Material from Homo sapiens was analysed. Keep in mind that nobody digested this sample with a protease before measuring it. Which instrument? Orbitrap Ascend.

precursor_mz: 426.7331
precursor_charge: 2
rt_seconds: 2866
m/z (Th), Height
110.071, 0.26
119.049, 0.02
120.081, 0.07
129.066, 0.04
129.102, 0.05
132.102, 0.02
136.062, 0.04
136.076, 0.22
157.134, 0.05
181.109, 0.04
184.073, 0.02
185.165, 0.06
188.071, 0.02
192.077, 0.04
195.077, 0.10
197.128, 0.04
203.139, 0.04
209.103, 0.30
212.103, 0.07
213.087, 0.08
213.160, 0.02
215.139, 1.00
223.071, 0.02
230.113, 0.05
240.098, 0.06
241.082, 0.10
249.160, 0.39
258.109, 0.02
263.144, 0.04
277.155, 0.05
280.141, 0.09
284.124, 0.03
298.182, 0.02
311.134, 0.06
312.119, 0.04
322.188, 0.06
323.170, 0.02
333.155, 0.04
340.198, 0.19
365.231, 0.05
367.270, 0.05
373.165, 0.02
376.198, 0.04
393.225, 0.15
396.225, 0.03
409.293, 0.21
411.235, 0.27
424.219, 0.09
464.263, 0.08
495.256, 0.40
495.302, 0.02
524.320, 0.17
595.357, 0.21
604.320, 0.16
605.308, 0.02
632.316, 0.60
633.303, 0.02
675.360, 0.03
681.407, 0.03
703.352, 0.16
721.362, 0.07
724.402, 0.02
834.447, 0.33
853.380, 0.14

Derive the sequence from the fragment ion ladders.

The precursor appears at m/z 426.7331 with charge 2+; its neutral mass is 851.452 Da.

y ladder, read from the C-terminal end, beginning with water plus a proton (19.018):
y1 132.102: +113.084 = L/I
y2 203.139: +71.037 = A
y3 340.198: +137.059 = H
y4 411.235: +71.037 = A
y5 524.320: +113.085 = L/I
y6 595.357: +71.037 = A
y7 724.402: +129.045 = E
Going from the last y ion to the whole peptide (MH+): 128.06 = Q

With a proton (1.007) as the starting point, the b ladder from the N-terminus reads:
b2 258.109: +257.102 = a gap that could be A + W, or E + Q
b ion 721.362: +463.253 = an unresolved gap
What is left from the last b ion to MH+ less water: 113.09 = L/I

Record: peptide QEALAHAL, matched; mass 851.450 Da, calculated. The mass differences alone cannot distinguish L from I.

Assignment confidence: 0.99
Assigned peaks: y1 at 132.102; y2 at 203.139; y3 at 340.198; y4 at 411.235; y5 at 524.320; y6 at 595.357; y6^2 at 298.182; y7 at 724.402; b2 at 258.109; b7 at 721.362; y3-H2O at 322.188; y4-H2O at 393.225; b2-H2O at 240.098; b2-NH3 at 241.082; b3-H2O at 311.134; b3-NH3 at 312.119; b4-H2O at 424.219; b5-H2O at 495.256; b6-H2O at 632.316; b6-NH3 at 633.303; b7-H2O at 703.352; a2 at 230.113; internal-AHA at 280.141; immonium H at 110.071